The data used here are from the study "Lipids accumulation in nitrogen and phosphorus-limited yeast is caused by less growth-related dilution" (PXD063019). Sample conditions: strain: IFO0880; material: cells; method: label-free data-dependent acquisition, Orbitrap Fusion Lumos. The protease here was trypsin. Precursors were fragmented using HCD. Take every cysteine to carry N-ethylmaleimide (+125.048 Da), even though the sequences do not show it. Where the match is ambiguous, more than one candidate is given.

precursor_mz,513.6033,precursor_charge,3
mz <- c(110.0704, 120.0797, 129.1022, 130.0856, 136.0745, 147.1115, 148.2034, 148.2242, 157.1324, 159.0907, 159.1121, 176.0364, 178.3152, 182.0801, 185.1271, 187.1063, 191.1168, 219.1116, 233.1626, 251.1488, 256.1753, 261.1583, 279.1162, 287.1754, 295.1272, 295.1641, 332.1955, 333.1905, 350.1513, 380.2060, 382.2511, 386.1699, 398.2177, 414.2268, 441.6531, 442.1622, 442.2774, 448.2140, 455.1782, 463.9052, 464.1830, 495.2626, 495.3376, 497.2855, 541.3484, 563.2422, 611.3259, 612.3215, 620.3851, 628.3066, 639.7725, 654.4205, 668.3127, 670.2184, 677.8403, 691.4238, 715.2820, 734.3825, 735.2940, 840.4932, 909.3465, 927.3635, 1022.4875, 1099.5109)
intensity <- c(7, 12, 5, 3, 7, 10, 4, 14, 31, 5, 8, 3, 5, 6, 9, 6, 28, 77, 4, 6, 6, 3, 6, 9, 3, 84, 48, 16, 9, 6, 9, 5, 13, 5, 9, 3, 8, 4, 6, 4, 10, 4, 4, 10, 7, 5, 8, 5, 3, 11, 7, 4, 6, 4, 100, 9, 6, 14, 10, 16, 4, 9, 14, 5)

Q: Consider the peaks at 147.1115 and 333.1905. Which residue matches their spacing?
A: The gap equals 186.0790 and corresponds to tryptophan (W), which has a residue mass of 186.0793.

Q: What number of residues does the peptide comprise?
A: 14 residues.

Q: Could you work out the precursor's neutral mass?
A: 1537.788 Da, obtained as 3 × (m/z − 1.00728).

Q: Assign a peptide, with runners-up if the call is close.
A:
1. ALVRPPGLGDDDWK (high)

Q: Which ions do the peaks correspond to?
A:
y1	147.11
y2	333.19
y3	448.21
y4	563.24
y6	735.29
y10	1099.51
y11^2	628.31
y12^2	677.84
y13^2	734.38
b2	185.13
b7	691.42
y1-18	129.10
y1-17	130.09
a2	157.13
W immonium	159.09

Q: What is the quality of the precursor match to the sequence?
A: theoretical_mz=513.6036; error=-0.5 ppm.

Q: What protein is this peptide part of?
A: DEAD/DEAH box helicase (AAT19DRAFT_8680, A0A2T0AHZ2, Rhodotorula toruloides), residues 1936 to 1949; number of other genes with the same peptide: 2.

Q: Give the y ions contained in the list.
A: y1, y2, y3, y4, y6, y10, y11, y12 and y13.